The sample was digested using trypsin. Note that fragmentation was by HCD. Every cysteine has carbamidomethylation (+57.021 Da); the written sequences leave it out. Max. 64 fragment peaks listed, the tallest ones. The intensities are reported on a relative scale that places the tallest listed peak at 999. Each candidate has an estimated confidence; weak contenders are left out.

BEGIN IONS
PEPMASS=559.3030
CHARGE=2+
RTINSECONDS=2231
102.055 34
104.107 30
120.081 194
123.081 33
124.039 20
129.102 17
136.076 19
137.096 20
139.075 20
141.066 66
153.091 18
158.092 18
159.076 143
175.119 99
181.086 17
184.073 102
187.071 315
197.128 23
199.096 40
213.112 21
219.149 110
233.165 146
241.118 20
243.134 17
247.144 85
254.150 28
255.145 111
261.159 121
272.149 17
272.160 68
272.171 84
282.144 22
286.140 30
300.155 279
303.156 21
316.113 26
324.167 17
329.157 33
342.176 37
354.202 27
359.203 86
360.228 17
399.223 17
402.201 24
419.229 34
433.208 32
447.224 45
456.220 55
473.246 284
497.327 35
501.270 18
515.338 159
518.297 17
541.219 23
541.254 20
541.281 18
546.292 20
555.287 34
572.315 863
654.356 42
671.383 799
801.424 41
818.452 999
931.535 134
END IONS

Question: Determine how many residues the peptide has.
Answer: Residue count: 10.

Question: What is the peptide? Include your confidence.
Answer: GEIFVVNSPR - near certain, 99%

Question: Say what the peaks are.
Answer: 175.119: y1; 272.171: y2; 359.203: y3; 473.246: y4; 572.315: y5; 671.383: y6; 818.452: y7; 931.535: y8; 187.071: b2; 300.155: b3; 447.224: b4; 546.292: b5; 158.092: y1-NH3; 255.145: y2-NH3; 342.176: y3-NH3; 456.220: y4-NH3; 555.287: y5-NH3; 654.356: y6-NH3; 801.424: y7-NH3; 282.144: b3-H2O; 159.076: a2; 272.160: a3; 419.229: a4; 518.297: a5; 219.149: int FV-CO; 233.165: int IF-CO; 243.134: int EI; 247.144: int FV; 261.159: int IF; 360.228: int IFV; 102.055: E immonium; 120.081: F immonium

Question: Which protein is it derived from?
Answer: Vitellogenin-2 (VTG2, P02845, Gallus gallus), residues 646 to 655 (other genes whose proteins hold it: 1).

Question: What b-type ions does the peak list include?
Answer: b2, b3, b4 and b5.

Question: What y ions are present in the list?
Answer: y1, y2, y3, y4, y5, y6, y7 and y8.

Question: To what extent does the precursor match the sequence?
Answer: With a calculated m/z of 559.3037, the error comes to -1.2 ppm.